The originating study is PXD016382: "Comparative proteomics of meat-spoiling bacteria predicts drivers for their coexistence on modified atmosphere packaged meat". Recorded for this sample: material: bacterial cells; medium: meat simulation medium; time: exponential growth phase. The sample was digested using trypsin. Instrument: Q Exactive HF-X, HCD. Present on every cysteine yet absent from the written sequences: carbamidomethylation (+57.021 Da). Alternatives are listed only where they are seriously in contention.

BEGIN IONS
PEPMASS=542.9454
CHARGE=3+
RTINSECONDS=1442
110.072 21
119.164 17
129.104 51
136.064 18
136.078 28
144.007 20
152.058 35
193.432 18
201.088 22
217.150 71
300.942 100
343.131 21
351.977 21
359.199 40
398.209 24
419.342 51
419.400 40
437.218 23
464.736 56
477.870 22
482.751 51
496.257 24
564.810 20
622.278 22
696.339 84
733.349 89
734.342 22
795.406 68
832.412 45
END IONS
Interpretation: TGSKTEEVVAEHPDK, fairly confident, 90%
PTMs: none
Matched intensity: 42%
Cleavages seen: 5 of 14
Measured neutral mass: 1625.814 Da
Assignments:
  110.072 Imm-H
  129.104 y1-18
  359.199 y3
  398.209 y7^2
  437.218 internal VAEH
  496.257 y4
  696.339 y6
  733.349 b7
  795.406 y7
  832.412 b8